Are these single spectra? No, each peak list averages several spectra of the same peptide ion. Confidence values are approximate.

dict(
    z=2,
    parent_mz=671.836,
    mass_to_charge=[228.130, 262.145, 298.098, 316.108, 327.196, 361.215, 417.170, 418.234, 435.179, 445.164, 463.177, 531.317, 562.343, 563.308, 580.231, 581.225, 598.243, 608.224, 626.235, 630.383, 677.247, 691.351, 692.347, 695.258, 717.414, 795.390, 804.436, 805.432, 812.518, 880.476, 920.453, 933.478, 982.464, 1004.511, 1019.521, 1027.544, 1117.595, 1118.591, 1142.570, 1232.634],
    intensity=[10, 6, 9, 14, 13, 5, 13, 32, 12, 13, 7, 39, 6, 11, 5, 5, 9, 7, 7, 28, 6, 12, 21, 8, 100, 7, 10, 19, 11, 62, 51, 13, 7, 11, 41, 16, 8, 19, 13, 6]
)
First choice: EADFYSVLGVSR
Confidence: very high, 99%
Modified residues: none | Calculated mass: 1341.6565 Da | Intensity explained: 56% | Cleavages seen: 9 of 11 | Stretches of unproven order: E1-A2, S11-R12
Marked peaks: y_2 at 262.145, y_3 at 361.215, y_4 at 418.234, y_5 at 531.317, y_6 at 630.383, y_7 at 717.414, y_8 at 880.476, y_9 at 1027.544, y_10 at 1142.570, b_3 at 316.108, b_4 at 463.177, b_5 at 626.235, b_3-H2O at 298.098, b_4-H2O at 445.164, b_5-H2O at 608.224, b_6-H2O at 695.258, a_4 at 435.179, a_5 at 598.243

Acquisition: The biological source of the sample is Zea mays. Peptides were fragmented with CID.